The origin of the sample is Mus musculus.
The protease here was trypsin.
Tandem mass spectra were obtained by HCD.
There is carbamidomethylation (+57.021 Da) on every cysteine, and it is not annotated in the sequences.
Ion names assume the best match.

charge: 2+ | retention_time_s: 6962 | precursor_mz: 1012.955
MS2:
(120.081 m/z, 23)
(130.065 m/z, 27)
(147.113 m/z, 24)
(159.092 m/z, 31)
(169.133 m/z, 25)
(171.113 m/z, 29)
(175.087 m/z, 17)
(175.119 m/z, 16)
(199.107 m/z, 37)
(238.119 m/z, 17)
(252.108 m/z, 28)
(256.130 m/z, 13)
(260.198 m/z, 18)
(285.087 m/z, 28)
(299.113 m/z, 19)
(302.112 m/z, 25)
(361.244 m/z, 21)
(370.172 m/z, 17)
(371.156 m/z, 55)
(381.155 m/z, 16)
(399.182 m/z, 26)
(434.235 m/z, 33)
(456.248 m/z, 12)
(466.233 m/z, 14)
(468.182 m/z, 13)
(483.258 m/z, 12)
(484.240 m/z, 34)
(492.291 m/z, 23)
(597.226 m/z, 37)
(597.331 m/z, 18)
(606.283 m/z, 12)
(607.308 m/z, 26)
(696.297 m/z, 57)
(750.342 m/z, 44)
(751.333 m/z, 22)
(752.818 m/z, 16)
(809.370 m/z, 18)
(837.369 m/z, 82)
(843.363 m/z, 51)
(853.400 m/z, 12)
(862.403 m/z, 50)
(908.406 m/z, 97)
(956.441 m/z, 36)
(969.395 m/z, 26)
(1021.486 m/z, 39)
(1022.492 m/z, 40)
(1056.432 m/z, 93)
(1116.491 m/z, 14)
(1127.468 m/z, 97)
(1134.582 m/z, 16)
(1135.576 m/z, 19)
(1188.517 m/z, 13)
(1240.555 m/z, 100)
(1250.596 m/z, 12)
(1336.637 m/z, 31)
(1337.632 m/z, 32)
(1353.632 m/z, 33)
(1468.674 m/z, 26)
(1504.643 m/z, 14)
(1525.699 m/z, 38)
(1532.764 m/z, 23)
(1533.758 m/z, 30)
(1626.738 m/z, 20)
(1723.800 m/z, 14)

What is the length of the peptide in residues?
The peptide has 18 residues.

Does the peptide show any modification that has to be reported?
Yes. Modification list: deamidation on N6.

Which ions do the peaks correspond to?
147.113: y1, 260.198: y2, 361.244: y3, 492.291: y4, 607.308: y5, 809.370: y7, 969.395: y8, 1056.432: y9, 1127.468: y10, 1240.555: y11, 1353.632: y12, 1468.674: y13, 1525.699: y14, 1626.738: y15, 1723.800: y16, 862.403: y16^2, 302.112: b2, 1336.637: y12-17, 853.400: y16-18^2, 381.155: b3-18, 238.119: internal PTG-18, 256.130: internal PTG, 371.156: internal DPTG, 484.240: internal PTGN[Deamidated]L, 159.092: immonium W, 1337.632: y12-17 isotope

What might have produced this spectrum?
WDPTGN[Deamidated]LLASCSDDMTLK (99%)

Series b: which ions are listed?
b2.

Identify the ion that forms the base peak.
The annotation at m/z 1240.555 is y11, which stands for the last 11 residues (LASCSDDMTLK), charge 1+.